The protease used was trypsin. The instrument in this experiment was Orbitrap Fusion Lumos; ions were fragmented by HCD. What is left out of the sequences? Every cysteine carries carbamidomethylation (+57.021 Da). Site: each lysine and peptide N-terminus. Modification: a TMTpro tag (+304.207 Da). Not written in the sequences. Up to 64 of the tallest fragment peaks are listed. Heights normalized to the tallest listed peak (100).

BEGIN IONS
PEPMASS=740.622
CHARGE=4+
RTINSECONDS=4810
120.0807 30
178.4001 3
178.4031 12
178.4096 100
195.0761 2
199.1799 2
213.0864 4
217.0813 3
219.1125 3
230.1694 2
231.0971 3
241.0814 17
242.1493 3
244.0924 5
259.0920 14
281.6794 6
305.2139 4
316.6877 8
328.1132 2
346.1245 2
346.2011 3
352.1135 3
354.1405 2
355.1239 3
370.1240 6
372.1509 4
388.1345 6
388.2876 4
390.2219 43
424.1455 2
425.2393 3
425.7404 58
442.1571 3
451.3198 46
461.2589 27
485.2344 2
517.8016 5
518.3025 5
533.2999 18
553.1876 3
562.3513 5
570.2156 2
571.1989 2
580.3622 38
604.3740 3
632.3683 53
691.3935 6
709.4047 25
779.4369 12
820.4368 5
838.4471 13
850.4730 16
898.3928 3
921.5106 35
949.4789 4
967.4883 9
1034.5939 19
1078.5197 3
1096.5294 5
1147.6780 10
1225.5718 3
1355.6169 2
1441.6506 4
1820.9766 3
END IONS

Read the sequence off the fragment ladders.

Precursor: m/z 740.622; charge: 4+; neutral mass: 2958.459 Da.

From the C-terminus, the y series, with water plus one proton (19.018) as its origin:
y1 451.3198: +432.3020 = K(+304.21)
y2 580.3622: +129.0424 = E
y3 709.4047: +129.0425 = E
y4 838.4471: +129.0424 = E
y5 967.4883: +129.0412 = E
y6 1096.5294: +129.0411 = E
y7 1225.5718: +129.0424 = E
y9 1441.6506: +216.0788 = a gap that fits D + T, or E + S (order open)
From the end of the y ladder to the whole peptide (MH+): 1517.82 = an unread stretch

Beginning at a proton (1.007), read the b ions from the N-terminus:
b 533.2999: +532.2926 = a gap that fits M + P, or N + N, after taking off the terminal +304.21 (order open)
b 632.3683: +99.0684 = V
b 779.4369: +147.0686 = F
b 850.4730: +71.0361 = A
b 921.5106: +71.0376 = A
b 1034.5939: +113.0833 = L/I
b 1147.6780: +113.0841 = L/I

Given the precursor mass, the b ion at 1147.6780 and the y ion at 1441.6506 break bonds that are 371.14 apart: an unread stretch

From these steps alone: {532.2926}VFAALL{371.14}{216.0788}EEEEEEK. Mass does not tell L from I, so L stands for either.

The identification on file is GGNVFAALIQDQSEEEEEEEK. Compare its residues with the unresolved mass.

532.2926: (+304.21)-GGN, 532.293 by calculation
371.14: QDQ, 371.144 by calculation
216.0788: SE, 216.075 by calculation
Whole peptide: calculated 2958.459 Da, measured 2958.459.

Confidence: 99%
Assigned peaks: 451.3198 (y(1)), 580.3622 (y(2)), 709.4047 (y(3)), 838.4471 (y(4)), 967.4883 (y(5)), 1096.5294 (y(6)), 1225.5718 (y(7)), 1441.6506 (y(9)), 533.2999 (b(3)), 632.3683 (b(4)), 779.4369 (b(5)), 850.4730 (b(6)), 921.5106 (b(7)), 1034.5939 (b(8)), 1147.6780 (b(9)), 562.3513 (y(2)-H2O), 281.6794 (y(2)-H2O 2+), 691.3935 (y(3)-H2O), 346.2011 (y(3)-H2O 2+), 820.4368 (y(4)-H2O), 949.4789 (y(5)-H2O), 1078.5197 (y(6)-H2O), 898.3928 (y(12)-NH3 2+), 604.3740 (a(4)), 217.0813 (int. SE), 219.1125 (int. FA), 231.0971 (int. EE-CO), 241.0814 (int. EE-H2O), 242.1493 (int. IQ), 244.0924 (int. QD), 259.0920 (int. EE), 328.1132 (int. SEE-H2O), 346.1245 (int. SEE), 370.1240 (int. EEE-H2O), 372.1509 (int. QDQ), 388.1345 (int. EEE), 485.2344 (int. IQDQ), 120.0807 (immonium F), 305.2139 (whole tag)